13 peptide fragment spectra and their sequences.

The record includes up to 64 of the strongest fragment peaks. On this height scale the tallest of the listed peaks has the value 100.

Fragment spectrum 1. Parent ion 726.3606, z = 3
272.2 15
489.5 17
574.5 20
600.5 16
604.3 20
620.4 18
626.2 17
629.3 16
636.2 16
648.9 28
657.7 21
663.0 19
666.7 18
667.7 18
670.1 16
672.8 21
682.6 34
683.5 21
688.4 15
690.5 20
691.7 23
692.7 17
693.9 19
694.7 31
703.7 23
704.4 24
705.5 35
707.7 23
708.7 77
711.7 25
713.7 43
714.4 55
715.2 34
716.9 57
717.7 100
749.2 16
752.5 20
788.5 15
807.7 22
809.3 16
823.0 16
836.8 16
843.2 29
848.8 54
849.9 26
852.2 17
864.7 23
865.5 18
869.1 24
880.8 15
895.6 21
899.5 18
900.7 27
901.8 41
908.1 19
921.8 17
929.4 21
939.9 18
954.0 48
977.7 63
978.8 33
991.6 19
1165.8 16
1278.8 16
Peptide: LGPAPDEALISTIM[+15.9949]EM[+15.9949]GFPR
ID confidence: 90%
Bond coverage: 5 of 19 | Precursor neutral mass: 2176.060 Da
Labelled peaks: 272.2 y2 | 489.5 b10++ | 574.5 b12-H2O++ | 657.7 y11++ | 713.7 b14++ or y12++ | 752.5 y6 | 899.5 y7 | 977.7 b10 | 978.8 b10 13C | 1278.8 b13

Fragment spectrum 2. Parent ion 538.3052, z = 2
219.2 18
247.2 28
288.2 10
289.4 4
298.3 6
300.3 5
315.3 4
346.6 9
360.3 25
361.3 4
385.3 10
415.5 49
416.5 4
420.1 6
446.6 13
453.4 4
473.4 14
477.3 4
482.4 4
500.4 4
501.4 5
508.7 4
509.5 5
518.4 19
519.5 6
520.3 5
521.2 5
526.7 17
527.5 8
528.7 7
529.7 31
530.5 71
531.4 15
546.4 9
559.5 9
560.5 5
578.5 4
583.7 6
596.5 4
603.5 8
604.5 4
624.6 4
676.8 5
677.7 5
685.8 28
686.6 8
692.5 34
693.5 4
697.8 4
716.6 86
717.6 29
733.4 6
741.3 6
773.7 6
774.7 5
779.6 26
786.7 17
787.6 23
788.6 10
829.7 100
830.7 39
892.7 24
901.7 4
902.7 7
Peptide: FVLWGGQLR
ID confidence: 99%
Bond coverage: 6 of 8 | Precursor neutral mass: 1074.596 Da
Labelled peaks: 219.2 a2 | 247.2 b2 | 288.2 y2 | 360.3 b3 | 361.3 b3 13C | 415.5 y7++ | 473.4 y4 | 529.7 p-H2O++ | 530.5 y5 | 531.4 y5 13C | 546.4 b4 | 603.5 b5 | 604.5 b5 13C | 716.6 y6 | 717.6 y6 13C | 829.7 y7 | 830.7 y7 13C | 901.7 b8

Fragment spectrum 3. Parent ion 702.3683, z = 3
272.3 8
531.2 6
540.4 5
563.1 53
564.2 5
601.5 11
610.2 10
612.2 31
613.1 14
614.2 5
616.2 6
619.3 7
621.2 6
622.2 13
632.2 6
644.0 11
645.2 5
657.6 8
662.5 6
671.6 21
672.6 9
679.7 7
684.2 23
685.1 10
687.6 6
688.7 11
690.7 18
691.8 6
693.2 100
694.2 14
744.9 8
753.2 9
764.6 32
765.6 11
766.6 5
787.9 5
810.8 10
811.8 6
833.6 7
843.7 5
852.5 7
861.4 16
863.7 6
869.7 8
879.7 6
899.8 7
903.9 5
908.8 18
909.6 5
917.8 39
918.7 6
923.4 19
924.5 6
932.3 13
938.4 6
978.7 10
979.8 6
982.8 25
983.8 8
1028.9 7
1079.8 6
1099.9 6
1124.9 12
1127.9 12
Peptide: NKPPLSELFTDVYDTLPR
ID confidence: 99%
Bond coverage: 10 of 17 | Precursor neutral mass: 2104.083 Da
Labelled peaks: 272.3 y2 | 540.4 y9++ | 601.5 y5 | 622.2 b11++ | 671.6 b12++ | 753.2 b13++ | 764.6 y6 | 765.6 y6 13C | 810.8 b14++ | 861.4 b15++ | 863.7 y7 | 879.7 b8 | 908.8 b16-H2O++ | 917.8 b16++ | 923.4 y16-H2O++ | 932.3 y16++ | 978.7 y8 | 979.8 y8 13C | 1079.8 y9 | 1127.9 b10

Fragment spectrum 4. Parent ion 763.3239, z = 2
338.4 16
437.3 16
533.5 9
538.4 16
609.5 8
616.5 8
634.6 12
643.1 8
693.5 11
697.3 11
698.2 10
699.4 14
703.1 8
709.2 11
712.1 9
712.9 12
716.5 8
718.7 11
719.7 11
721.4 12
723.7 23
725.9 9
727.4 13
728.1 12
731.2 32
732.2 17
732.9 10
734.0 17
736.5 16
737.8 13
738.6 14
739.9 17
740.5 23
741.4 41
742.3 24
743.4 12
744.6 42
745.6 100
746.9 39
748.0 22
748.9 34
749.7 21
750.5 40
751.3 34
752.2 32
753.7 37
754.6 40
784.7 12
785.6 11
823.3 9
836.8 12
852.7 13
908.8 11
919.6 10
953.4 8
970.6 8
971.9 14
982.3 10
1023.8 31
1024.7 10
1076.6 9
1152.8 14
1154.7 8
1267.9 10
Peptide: EEDEGNENATVYR
ID confidence: 90%
Bond coverage: 9 of 12 | Precursor neutral mass: 1524.633 Da
Labelled peaks: 338.4 y2 | 437.3 y3 | 538.4 y4 | 609.5 y5 | 634.6 y11++ | 723.7 y6 | 754.6 p-H2O++ | 852.7 y7 | 970.6 b9-H2O | 1023.8 y9 | 1024.7 y9 13C | 1152.8 y10 | 1267.9 y11

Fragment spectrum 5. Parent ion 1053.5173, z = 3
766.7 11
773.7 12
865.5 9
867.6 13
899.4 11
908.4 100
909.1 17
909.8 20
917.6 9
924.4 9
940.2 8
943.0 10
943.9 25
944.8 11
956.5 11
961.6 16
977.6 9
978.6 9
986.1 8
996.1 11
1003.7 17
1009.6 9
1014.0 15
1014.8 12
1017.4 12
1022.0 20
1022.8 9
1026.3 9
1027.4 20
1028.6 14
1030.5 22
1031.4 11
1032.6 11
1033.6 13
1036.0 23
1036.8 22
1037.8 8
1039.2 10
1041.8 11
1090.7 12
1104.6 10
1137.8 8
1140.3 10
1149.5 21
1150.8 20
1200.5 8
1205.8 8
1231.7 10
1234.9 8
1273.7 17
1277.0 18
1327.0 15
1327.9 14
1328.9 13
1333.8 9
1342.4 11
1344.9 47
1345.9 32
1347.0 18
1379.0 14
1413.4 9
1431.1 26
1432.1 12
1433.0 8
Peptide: GFEAGGQNTPSNIAPWTPVGSSSDVLLATER
ID confidence: 90%
Bond coverage: 11 of 30 | Precursor neutral mass: 3157.530 Da
Labelled peaks: 766.7 y15++ | 908.4 y17++ | 943.9 y18++ | 1003.7 y9 | 1090.7 y10 | 1149.5 y22++ | 1234.9 y12 | 1273.7 b13 | 1333.8 y13 | 1342.4 b27++ | 1344.9 b14 | 1345.9 b14 13C | 1413.4 y28++ | 1431.1 y14 | 1432.1 y14 13C

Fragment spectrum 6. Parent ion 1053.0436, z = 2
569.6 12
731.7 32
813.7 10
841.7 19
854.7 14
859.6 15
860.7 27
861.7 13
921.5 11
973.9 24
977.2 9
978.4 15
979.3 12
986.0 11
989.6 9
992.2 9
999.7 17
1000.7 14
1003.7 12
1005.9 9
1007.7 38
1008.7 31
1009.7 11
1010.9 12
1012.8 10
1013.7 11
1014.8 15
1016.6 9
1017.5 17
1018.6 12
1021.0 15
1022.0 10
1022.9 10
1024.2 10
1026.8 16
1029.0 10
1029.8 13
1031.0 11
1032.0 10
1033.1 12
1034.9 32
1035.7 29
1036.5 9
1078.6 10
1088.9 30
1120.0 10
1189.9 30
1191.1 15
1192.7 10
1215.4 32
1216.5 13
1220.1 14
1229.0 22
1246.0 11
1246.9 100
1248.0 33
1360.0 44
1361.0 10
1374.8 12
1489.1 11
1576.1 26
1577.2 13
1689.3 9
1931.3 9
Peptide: WTEISELGTDLEGSTVLVR
ID confidence: 99%
Bond coverage: 11 of 18 | Precursor neutral mass: 2104.073 Da
Labelled peaks: 569.6 y5-H2O | 731.7 y7 | 841.7 b7-H2O | 859.6 b7 | 860.7 y8 | 861.7 y8 13C | 973.9 y9 | 999.7 b9-H2O | 1088.9 y10 | 1189.9 y11 | 1246.0 b11 | 1246.9 y12 | 1248.0 y12 13C | 1360.0 y13 | 1361.0 y13 13C | 1374.8 b12 | 1489.1 y14 | 1576.1 y15 | 1577.2 y15 13C | 1689.3 y16 | 1931.3 b18

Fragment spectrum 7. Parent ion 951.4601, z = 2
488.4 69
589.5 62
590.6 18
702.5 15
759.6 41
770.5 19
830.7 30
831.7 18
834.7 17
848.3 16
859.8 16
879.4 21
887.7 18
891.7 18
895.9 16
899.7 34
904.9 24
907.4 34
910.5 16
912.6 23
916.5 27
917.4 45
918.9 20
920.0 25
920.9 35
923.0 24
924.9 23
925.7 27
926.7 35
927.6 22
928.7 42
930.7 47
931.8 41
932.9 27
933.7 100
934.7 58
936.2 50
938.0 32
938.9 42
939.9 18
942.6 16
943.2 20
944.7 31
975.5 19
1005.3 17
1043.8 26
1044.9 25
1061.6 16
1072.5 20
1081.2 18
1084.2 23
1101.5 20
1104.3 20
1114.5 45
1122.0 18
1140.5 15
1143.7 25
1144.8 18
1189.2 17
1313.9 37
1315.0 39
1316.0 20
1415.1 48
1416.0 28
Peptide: TAVEEEEAVNAGLTPSER
ID confidence: 90%
Bond coverage: 8 of 17 | Protein match: Uncharacterized protein (SELMODRAFT_94950, D8RJ94) | Precursor neutral mass: 1900.906 Da
Labelled peaks: 488.4 y4 | 589.5 y5 | 590.6 y5 13C | 702.5 y6 | 759.6 y7 | 770.5 b7-H2O | 830.7 y8 | 831.7 y8 13C | 859.8 b8 | 942.6 p-H2O++ | 944.7 y9 | 1043.8 y10 | 1072.5 b10 | 1114.5 y11 | 1143.7 b11 | 1144.8 b11 13C | 1313.9 b13 | 1415.1 b14 | 1416.0 b14 13C

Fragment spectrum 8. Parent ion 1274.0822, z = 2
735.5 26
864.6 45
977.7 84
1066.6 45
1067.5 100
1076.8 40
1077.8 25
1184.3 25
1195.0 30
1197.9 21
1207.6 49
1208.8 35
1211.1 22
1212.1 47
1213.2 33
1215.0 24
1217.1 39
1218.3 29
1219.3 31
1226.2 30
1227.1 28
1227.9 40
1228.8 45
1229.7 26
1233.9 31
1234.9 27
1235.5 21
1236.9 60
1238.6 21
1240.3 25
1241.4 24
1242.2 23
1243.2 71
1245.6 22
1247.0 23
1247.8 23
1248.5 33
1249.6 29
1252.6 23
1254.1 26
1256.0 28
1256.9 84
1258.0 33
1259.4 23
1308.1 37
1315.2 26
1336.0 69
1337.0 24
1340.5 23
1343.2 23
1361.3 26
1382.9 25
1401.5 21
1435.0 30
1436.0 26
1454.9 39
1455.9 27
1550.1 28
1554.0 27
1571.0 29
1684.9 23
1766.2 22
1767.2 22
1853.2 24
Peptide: QQAFGYSSEDVQMVIENMASQGK
ID confidence: 90%
Bond coverage: 10 of 22 | Protein match: glutamate synthase (ferredoxin) (SELMODRAFT_161275, D8T5P8) | Precursor neutral mass: 2546.150 Da
Labelled peaks: 735.5 y7 | 864.6 y8 | 977.7 y9 | 1076.8 y10 | 1077.8 y10 13C | 1207.6 y11 | 1208.8 y11 13C | 1336.0 y12 | 1337.0 y12 13C | 1435.0 y13 | 1436.0 y13 13C | 1550.1 y14 | 1571.0 b14 | 1766.2 y16 | 1767.2 y16 13C | 1853.2 y17

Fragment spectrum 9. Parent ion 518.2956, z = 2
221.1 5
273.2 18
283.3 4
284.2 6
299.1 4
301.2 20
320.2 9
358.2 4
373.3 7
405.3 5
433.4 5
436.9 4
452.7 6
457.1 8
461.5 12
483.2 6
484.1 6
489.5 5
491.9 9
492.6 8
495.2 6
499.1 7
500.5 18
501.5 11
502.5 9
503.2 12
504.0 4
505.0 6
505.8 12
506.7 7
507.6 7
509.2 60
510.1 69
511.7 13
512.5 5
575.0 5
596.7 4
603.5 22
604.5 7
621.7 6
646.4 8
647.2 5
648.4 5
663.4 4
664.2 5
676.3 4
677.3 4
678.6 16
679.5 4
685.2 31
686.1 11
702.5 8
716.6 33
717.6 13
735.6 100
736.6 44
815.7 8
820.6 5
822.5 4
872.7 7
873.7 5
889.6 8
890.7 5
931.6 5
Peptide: YGVLTNLQK
ID confidence: 99%
Bond coverage: 6 of 8 | Precursor neutral mass: 1034.577 Da
Labelled peaks: 221.1 b2 | 320.2 b3 | 405.3 a4 | 433.4 b4 | 502.5 y4 | 509.2 p-H2O++ | 603.5 y5 | 604.5 y5 13C | 716.6 y6 | 717.6 y6 13C | 815.7 y7 | 872.7 y8 | 873.7 y8 13C | 889.6 b8 | 890.7 b8 13C

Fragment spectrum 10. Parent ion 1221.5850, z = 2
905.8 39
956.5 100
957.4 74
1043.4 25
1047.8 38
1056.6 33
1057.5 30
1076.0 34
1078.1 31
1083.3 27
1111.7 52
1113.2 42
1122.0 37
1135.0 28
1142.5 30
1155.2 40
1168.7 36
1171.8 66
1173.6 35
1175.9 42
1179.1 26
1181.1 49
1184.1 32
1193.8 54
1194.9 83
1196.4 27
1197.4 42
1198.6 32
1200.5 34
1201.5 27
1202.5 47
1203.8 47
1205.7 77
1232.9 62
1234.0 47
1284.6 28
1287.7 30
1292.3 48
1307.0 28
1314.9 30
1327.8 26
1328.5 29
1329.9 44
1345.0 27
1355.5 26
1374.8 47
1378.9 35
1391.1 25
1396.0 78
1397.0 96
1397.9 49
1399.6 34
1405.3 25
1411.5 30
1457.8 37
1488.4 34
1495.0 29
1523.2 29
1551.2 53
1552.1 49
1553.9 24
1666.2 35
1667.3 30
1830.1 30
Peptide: TDAVQVYNGVYGPWSIDSTDVR
ID confidence: 90%
Bond coverage: 6 of 21 | Protein match: Integral membrane protein (SELMODRAFT_270181, D8QQD4) | Precursor neutral mass: 2441.155 Da
Labelled peaks: 1047.8 b10 | 1175.9 y10 | 1232.9 y11 | 1234.0 y11 13C | 1396.0 y12 | 1495.0 y13 | 1551.2 b14 | 1666.2 y15 | 1667.3 y15 13C

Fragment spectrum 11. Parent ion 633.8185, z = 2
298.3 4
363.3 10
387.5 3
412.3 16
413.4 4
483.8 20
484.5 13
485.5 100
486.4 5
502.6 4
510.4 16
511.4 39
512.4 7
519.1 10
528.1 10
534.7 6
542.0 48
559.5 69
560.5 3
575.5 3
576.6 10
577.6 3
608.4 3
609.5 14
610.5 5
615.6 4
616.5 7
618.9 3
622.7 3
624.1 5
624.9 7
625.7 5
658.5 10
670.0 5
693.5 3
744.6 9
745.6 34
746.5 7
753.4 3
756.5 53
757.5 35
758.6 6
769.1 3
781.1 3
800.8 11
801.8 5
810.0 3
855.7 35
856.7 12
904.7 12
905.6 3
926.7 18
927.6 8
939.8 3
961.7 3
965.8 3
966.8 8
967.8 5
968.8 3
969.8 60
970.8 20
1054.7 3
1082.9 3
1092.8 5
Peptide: DPQAVFVFGMR
ID confidence: 99%
Bond coverage: 10 of 10 | Precursor neutral mass: 1265.622 Da
Labelled peaks: 363.3 y3 | 412.3 b4 | 413.4 b4 13C | 510.4 y4 | 511.4 b5 | 512.4 b5 13C | 528.1 y9++ | 576.6 y10++ | 609.5 y5 | 610.5 y5 13C | 658.5 b6 | 756.5 y6 | 855.7 y7 | 856.7 y7 13C | 904.7 b8 | 905.6 b8 13C | 926.7 y8 | 927.6 y8 13C | 961.7 b9 | 1054.7 y9 | 1092.8 b10

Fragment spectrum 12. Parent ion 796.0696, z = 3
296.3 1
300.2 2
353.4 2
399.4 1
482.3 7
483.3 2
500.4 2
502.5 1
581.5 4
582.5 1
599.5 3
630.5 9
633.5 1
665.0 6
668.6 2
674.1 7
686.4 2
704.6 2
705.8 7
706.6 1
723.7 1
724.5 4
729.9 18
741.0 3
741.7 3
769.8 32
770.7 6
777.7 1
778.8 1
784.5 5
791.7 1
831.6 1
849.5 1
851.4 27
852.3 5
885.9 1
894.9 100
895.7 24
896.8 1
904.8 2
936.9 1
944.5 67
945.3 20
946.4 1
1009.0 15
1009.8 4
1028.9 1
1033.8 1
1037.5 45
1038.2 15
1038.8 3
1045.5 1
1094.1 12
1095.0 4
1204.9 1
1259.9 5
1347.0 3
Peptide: EALGEVSYGAGFIELFAEEAKR
ID confidence: 90%
Bond coverage: 8 of 21 | Precursor neutral mass: 2385.187 Da
Labelled peaks: 599.5 b6 | 705.8 y12++ | 741.0 y13++ | 769.8 y14++ | 851.4 y15++ | 894.9 y16++ | 944.5 y17++ | 1009.0 y18++ | 1037.5 y19++

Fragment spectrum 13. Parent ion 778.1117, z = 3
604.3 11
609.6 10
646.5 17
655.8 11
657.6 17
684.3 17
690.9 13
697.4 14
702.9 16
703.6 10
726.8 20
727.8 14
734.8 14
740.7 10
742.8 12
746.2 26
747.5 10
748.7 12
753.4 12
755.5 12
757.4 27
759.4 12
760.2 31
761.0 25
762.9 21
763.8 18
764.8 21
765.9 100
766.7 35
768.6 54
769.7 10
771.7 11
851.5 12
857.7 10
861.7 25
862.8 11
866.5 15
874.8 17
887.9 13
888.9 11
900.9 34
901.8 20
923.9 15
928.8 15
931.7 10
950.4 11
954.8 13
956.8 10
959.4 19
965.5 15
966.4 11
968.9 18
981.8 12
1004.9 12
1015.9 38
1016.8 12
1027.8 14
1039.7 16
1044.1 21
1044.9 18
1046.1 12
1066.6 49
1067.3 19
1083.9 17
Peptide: M[+15.9949]VNQLLAGIHLVVAAEAVALGAR
ID confidence: 90%
Bond coverage: 2 of 22 | Precursor neutral mass: 2331.313 Da
Labelled peaks: 702.9 b13++ | 1015.9 b20++ | 1044.1 b21++ or y21++

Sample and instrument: Sample: Selaginella moellendorffii. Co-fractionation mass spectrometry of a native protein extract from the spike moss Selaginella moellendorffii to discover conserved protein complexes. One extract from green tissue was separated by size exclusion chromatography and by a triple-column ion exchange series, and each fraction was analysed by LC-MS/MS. Protein cleavage by trypsin. Data acquired on Orbitrap Fusion Lumos. The fragment scans are low resolution (about ±0.5 m/z).